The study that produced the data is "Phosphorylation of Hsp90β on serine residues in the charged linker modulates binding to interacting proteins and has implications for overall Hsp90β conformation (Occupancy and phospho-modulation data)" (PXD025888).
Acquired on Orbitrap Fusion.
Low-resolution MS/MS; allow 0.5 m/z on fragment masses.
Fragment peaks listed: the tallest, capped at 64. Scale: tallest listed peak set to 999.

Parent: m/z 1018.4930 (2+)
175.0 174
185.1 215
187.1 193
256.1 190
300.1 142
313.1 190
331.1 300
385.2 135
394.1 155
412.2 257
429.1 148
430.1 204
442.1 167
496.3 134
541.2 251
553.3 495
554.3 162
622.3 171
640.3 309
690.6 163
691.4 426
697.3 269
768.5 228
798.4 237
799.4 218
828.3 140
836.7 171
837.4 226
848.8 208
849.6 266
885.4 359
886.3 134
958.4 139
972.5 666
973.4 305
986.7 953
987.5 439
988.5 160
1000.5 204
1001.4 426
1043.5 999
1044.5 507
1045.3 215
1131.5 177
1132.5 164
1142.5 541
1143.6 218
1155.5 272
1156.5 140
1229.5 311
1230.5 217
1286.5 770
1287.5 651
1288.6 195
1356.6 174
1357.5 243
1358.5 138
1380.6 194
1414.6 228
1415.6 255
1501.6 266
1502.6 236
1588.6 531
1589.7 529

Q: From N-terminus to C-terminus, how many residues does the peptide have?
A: 22 residues long.

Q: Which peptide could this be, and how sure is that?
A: SSSSVSSQGSVASSTGSPASIR[+10.0083]
Probability correct: 0.99
Close rivals: none in contention

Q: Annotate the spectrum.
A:
1043.5	y11
1286.5	y14
972.5	y10
1287.5	y14 M+1
1142.5	y12
1588.6	y17
1589.7	y17 M+1
1044.5	y11 M+1
553.3	y5
885.4	y9
1229.5	y13
640.3	y6
973.4	y10 M+1
331.1	b4-H2O
697.3	y7
1501.6	y16
798.4	y8
1502.6	y16 M+1
1414.6	y15
1143.6	y12 M+1
1230.5	y13 M+1
185.1	y1
430.1	b5-H2O
175.0	b2
622.3	b7 or y6-H2O
554.3	y5 M+1
385.2	y3
886.3	y9 M+1

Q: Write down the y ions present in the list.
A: y1, y3, y5, y6, y7, y8, y9, y10, y11, y12, y13, y14, y15, y16 and y17.

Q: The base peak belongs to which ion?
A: The peak at m/z 1043.5 belongs to y11, i.e. the last 11 residues (ASSTGSPASIR), charge 1+.

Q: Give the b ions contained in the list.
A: b2.